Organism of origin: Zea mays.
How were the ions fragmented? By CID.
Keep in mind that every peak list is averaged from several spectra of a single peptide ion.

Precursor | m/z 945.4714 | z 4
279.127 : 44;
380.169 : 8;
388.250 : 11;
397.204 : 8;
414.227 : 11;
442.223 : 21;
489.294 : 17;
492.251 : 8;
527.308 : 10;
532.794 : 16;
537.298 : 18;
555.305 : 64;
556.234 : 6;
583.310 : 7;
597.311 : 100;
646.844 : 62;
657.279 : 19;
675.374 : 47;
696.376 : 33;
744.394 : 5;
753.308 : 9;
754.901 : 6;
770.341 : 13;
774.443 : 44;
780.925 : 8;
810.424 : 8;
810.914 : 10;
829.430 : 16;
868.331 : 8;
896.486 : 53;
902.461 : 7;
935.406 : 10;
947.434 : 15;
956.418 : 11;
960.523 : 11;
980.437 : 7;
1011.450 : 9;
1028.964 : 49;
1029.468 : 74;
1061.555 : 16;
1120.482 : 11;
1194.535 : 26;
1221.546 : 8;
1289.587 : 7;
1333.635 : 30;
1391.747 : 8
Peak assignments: 388.250 (y3+ +QIK), 489.294 (y4+ +T), 675.374 (y5+ +W), 774.443 (y6+ +V), 960.523 (y7+ +W), 1061.555 (y8+ +T), 980.437 (y16++), 1028.964 (y17++ +P), 1194.535 (y20++ +PAY), 492.251 (b5+), 896.486 (b9+), 532.794 (b11++ +PA), 597.311 (b12++ +E), 646.844 (b13++ +V), 1391.747 (b14+ +V), 696.376 (b14++), 397.204 (PAEV internal), 1029.468 (y17++ iso1)
Possible identities:
* VPAHSPPPLPAEVVPAYPPPESEDDETWVWTQIK [90%]
PTMs: none | Chemical formula: C176H256N40O53 | Monoisotopic mass: 3777.8566 Da | Share of listed intensity explained: 60% | Cleavages seen: 14 of 33 | Order not shown by the fragments: V1-S5, P6-L9, P10-A11, P15-Y17, P19-E26, Q32-K34